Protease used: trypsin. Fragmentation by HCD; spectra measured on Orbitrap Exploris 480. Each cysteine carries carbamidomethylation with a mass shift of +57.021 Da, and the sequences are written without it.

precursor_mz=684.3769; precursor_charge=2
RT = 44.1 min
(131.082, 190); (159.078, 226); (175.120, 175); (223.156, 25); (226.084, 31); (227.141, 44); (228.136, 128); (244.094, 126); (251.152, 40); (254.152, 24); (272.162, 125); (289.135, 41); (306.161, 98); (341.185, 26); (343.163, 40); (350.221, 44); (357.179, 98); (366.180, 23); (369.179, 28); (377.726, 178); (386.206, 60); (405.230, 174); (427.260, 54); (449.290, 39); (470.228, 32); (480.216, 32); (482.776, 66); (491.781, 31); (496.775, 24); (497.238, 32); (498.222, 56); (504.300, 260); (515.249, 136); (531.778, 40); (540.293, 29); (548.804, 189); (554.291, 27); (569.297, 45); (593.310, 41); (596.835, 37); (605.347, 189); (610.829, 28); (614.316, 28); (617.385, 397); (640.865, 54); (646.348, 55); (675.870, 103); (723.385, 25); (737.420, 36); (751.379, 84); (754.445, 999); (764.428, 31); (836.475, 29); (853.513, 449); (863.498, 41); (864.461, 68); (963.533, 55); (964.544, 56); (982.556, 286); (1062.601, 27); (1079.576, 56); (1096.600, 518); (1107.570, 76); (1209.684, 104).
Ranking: {"SALNEVHLVVMR": "secure, 99%"}
Mods: none
Molecular formula: C59H102N18O17S
Theoretical neutral mass: 1366.7391 Da
Precursor mass error: +0.1 ppm
Cleavages seen: 11 of 11
Order taken from the database: none
Fragment annotation: a2 131.082 | b2 159.078 | y1 175.120 | int HL-28 223.156 | int NE-18 226.084 | int LN 228.136 | int NE 244.094 | int HL 251.152 | b3-18 254.152 | b3 272.162 | y2-17 289.135 | y2 306.161 | int NEV 343.163 | int VHL 350.221 | int LNE 357.179 | int EVH 366.180 | b4-17 369.179 | y6(2+) 377.726 | b4 386.206 | y3 405.230 | y7(2+) 427.260 | int VHLV 449.290 | y8-18(2+) 482.776 | y8(2+) 491.781 | b5-18 497.238 | b5-17 498.222 | y4 504.300 | b5 515.249 | y9-17(2+) 540.293 | y9(2+) 548.804 | y10-17(2+) 596.835 | y10(2+) 605.347 | b6 614.316 | y5 617.385 | y11(2+) 640.865 | precursor-17(2+) 675.870 | a7 723.385 | y6-17 737.420 | b7 751.379 | y6 754.445 | y7 853.513 | b8 864.461 | b9 963.533 | y8-18 964.544 | y8 982.556 | b10 1062.601 | y9-17 1079.576 | y9 1096.600 | y10 1209.684